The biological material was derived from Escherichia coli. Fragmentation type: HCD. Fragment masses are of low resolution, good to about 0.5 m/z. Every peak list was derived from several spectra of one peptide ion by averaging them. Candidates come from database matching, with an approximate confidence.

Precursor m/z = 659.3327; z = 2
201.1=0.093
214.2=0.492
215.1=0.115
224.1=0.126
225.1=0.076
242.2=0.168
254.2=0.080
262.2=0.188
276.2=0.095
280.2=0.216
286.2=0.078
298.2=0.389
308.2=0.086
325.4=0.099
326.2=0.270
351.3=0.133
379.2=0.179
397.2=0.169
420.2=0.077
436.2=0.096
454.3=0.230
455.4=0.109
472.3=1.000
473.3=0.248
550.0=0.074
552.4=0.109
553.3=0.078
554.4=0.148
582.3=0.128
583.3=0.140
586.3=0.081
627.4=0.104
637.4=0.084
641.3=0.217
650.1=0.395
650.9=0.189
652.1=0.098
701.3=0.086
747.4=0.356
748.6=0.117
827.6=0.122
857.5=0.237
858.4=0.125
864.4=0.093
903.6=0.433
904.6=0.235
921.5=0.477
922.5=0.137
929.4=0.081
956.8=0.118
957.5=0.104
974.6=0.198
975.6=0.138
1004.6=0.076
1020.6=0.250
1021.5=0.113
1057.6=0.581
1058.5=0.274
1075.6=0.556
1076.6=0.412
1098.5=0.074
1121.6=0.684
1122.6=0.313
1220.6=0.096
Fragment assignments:
554.4 y4
701.3 y5
351.3 y5^2
864.4 y6
921.5 y7
1020.6 y8
1121.6 y9
1220.6 y10
298.2 b3
397.2 b4
454.3 b5
242.2 y2-H2O
280.2 b3-H2O
379.2 b4-H2O
650.1 precursor-H2O^2
922.5 y7 iso1
1021.5 y8 iso1
1122.6 y9 iso1
Proposed peptide: PVTVGYM[Oxidation]YMLK
Match probability: 0.75
Competing matches: PVTVGYMYM[Oxidation]LK [0.20]
Protein match: DNA-directed RNA polymerase subunit beta (rpoB, P0A8V2); Organism: Escherichia coli